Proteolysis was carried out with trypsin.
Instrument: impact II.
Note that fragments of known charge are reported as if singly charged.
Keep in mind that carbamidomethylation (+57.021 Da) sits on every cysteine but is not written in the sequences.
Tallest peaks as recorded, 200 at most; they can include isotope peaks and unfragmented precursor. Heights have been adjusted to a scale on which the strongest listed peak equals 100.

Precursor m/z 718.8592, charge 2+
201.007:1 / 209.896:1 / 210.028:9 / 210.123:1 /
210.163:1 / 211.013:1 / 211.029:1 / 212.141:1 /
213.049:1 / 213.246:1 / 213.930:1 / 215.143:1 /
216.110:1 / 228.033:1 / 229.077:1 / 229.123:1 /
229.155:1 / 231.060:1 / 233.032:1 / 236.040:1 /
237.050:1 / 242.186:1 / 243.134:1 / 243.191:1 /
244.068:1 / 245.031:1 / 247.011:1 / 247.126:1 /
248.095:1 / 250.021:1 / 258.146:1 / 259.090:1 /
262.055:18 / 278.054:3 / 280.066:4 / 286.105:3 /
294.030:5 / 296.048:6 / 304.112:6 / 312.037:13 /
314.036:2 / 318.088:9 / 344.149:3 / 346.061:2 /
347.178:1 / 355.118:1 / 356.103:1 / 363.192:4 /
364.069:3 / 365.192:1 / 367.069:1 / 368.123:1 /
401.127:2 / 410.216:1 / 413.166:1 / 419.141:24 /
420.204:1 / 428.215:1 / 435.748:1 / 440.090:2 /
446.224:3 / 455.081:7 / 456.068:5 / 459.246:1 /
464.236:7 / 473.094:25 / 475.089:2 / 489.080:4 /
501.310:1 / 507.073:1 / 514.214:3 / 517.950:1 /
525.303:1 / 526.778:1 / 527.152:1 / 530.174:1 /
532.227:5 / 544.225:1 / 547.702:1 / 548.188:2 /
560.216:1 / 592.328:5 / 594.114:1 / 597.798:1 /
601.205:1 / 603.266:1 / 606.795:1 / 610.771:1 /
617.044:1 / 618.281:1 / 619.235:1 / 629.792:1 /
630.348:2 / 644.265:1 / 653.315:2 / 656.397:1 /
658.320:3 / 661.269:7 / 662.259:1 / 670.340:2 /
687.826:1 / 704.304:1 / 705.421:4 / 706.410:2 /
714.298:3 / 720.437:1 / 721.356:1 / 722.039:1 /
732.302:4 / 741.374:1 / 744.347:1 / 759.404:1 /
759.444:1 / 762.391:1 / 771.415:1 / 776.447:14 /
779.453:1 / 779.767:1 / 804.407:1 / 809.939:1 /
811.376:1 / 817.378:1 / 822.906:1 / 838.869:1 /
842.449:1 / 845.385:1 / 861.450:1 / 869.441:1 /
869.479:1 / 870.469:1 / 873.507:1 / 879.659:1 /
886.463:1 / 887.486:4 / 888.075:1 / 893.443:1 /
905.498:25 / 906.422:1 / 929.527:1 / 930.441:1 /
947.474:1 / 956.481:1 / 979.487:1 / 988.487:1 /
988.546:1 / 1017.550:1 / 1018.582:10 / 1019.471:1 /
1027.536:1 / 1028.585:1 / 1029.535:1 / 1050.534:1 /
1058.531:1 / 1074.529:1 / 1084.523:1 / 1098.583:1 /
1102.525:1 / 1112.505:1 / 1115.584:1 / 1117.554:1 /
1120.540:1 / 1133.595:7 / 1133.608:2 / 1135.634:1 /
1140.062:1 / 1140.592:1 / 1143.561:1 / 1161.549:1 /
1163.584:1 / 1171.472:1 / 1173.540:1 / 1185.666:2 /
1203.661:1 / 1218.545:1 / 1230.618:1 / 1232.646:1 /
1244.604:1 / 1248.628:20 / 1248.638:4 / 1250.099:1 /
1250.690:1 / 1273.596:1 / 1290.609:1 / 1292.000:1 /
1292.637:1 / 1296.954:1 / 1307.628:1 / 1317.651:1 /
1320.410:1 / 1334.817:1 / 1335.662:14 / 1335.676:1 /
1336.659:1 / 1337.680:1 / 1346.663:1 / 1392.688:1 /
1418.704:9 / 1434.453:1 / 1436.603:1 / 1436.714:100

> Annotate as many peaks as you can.
363.192 y3 +SEK
464.236 y4 +T
592.328 y5 +K
705.421 y6 +L
776.447 y7 +A
905.498 y8 +E
1018.582 y9 +I
1133.608 y10 +D
1248.628 y11 +D
1335.662 y12 +S
304.112 b3 +TSD
419.141 b4 +D
532.227 b5 +I
661.269 b6 +E
732.302 b7 +A
845.385 b8 +L
1074.529 b10 +KT
1161.549 b11 +S
1290.609 b12 +E
258.146 y2-H2O
446.224 y4-H2O
887.486 y8-H2O
1115.584 y10-H2O
1230.618 y11-H2O
1317.651 y12-H2O
286.105 b3-H2O
401.127 b4-H2O
514.214 b5-H2O
714.298 b7-H2O
1143.561 b11-H2O
1273.596 b12-NH3
1436.714 precursor
344.149 internal DDI
1336.659 y12 M+1

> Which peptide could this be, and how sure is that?
TSDDIEALKTSEK - 99%

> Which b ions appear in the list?
b3, b4, b5, b6, b7, b8, b10, b11 and b12.